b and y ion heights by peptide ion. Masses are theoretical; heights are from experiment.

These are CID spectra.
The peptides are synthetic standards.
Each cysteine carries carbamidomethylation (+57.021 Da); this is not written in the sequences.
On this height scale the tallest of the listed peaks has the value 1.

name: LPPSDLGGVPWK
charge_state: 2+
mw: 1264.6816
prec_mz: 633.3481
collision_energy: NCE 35
mz_array: [211.144, 308.197, 322.182, 333.192, 395.229, 430.245, 436.237, 510.256, 528.280, 529.313, 576.806, 586.335, 623.340, 643.356, 680.361, 737.383, 756.440, 836.451, 871.467, 933.504, 958.499, 1055.552, 1119.583, 1152.605]
intensity_array: [0.065, 0.007, 0.001, 0.008, 0.007, 0.144, 0.001, 0.048, 0.295, 0.018, 1.000, 0.025, 0.045, 0.041, 0.017, 0.010, 0.054, 0.162, 0.020, 0.005, 0.026, 0.725, 0.015, 0.008]
label: ["b2+", "b3+", "y6++", "y2+", "b4+", "y3+", "y8++", "b5+", "y10++", "y4+", "y11++", "y5+", "b6+", "y6+", "b7+", "b8+", "y7+", "b9+", "y8+", "b10+", "y9+", "y10+", "b11+", "y11+"]

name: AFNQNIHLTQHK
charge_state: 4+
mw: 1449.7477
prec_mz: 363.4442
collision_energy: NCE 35
mz_array: [147.113, 209.459, 219.113, 255.145, 257.143, 284.172, 292.840, 313.685, 330.854, 333.156, 373.540, 382.214, 411.555, 412.230, 413.204, 438.756, 460.577, 461.214, 495.778, 513.278, 559.807, 575.257, 584.299, 616.828, 626.362, 652.828, 688.341, 690.363, 763.421]
intensity_array: [0.010, 0.007, 0.129, 0.004, 0.004, 0.012, 0.009, 0.013, 0.021, 0.019, 0.022, 0.046, 1.000, 0.157, 0.023, 0.050, 0.294, 0.294, 0.134, 0.009, 0.040, 0.004, 0.001, 0.017, 0.008, 0.001, 0.001, 0.001, 0.001]
label: ["y1+", "y5+++", "b2+", "y6+++", "y4++", "y2+", "y7+++", "y5++", "y8+++", "b3+", "y9+++", "y6++", "y10+++", "y3+", "b7++", "y7++", "y11+++", "b4+", "y8++", "y4+", "y9++", "b5+", "b10++", "y10++", "y5+", "b11++", "b6+", "y11++", "y6+"]

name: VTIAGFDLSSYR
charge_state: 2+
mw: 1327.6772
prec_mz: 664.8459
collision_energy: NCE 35
mz_array: [201.123, 314.207, 338.182, 370.682, 385.245, 425.214, 442.266, 444.217, 472.727, 508.246, 512.246, 589.334, 615.312, 625.330, 704.361, 740.357, 817.445, 887.426, 904.477, 944.447, 991.509, 1015.484, 1128.568, 1154.573, 1229.616]
intensity_array: [0.019, 0.048, 0.057, 0.003, 0.181, 0.254, 0.034, 0.006, 0.041, 0.019, 0.295, 0.060, 0.051, 0.141, 0.071, 0.355, 0.060, 0.339, 0.058, 1.000, 0.012, 0.534, 0.173, 0.009, 0.013]
label: ["b2+", "b3+", "y2+", "y6++", "b4+", "y3+", "b5+", "y7++", "y8++", "y9++", "y4+", "b6+", "y11++", "y5+", "b7+", "y6+", "b8+", "y7+", "b9+", "y8+", "b10+", "y9+", "y10+", "b11+", "y11+"]